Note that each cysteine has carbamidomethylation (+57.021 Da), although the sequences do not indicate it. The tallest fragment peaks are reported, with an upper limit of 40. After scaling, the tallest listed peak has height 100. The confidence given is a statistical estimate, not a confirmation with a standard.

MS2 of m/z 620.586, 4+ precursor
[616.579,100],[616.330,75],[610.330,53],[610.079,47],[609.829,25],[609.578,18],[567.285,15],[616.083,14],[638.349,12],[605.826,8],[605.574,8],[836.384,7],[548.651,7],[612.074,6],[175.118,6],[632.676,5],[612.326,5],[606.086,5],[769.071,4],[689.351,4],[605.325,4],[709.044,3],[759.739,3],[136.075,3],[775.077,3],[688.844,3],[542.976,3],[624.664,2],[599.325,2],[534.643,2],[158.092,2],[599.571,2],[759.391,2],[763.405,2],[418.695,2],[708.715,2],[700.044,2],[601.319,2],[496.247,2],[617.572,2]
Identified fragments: 175.118 y(1) +R, 496.247 y(4) +GTY, 567.285 y(5) +A, 836.384 y(8) +PGD, 418.695 y(8)^2, 688.844 y(13)^2, 548.651 b(14)^3, 638.349 b(17)^3 +PGD, 769.071 b(21)^3, 158.092 y(1)-NH3, 616.083 precursor-H2O^4, 616.330 precursor-NH3^4, 136.075 immonium Y, 616.579 precursor-NH3^4 iso1, 689.351 y(13)^2 iso1
Putative IDs:
#1 VASRTYRLRLEAARPGDAGTYR - 0.90
Modifications: none
Formula: C106H175N37O32
Theoretical neutral mass: 2478.3204 Da
Intensity explained: 54%
Bonds covered: 5 of 21
Protein: Immunoglobulin superfamily member 8 (IGSF8, Q969P0)
Position in protein: 384-405
Species: Homo sapiens
Precursor neutral mass: 2478.315 Da
Order not fixed by the main ion series: V1-R9, L10-R14, P15-D17, G19-Y21

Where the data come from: Sample: Homo sapiens. Proteolysis: trypsin. The peptide ions were fragmented by HCD.